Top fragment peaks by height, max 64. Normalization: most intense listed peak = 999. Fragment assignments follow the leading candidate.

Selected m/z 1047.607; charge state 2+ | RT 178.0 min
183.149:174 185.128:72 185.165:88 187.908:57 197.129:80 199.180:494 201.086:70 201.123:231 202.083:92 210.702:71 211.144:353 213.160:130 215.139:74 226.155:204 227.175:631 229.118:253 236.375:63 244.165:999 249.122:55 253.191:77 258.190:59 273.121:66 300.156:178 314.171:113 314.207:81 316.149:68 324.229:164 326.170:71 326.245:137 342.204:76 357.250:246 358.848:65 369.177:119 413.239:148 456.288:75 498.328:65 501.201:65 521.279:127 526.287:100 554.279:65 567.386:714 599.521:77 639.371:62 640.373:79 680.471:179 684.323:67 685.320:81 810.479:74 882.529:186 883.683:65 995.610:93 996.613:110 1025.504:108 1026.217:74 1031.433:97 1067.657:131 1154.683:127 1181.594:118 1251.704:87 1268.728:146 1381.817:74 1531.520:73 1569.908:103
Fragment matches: {"y2": 244.17, "y5": 567.39, "b2": 227.18, "a2": 199.18, "y3": 357.25, "y2-H2O": 226.16, "y8": 882.53, "y6": 680.47, "int(VEA)": 300.16, "int(LPI)": 324.23, "int(LVEA)": 413.24, "b3": 326.25, "y9+i": 996.61, "y9": 995.61, "int(LVE)": 342.20, "int(DLP)": 326.17, "int(ISD)": 316.15, "int(NSA)": 273.12}
Peptide candidates: {"LLVEASTLNSAISDLPILPK": "90%"}
Modifications: none
Chemical formula: C95H164N22O30
Matched intensity: 51%
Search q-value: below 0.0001
Protein: Fido domain-containing protein (CT2139, Q8KAL7)
Taxon: Chlorobaculum tepidum
Precursor neutral mass: 2093.199 Da

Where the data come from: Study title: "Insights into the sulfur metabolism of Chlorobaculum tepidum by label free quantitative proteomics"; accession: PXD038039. The sample originates from Chlorobaculum tepidum TLS. Recorded for this sample: material: whole cell lysate; time: 40 hours post incubation. Protease for the digest: trypsin. The peptide ions were fragmented by HCD.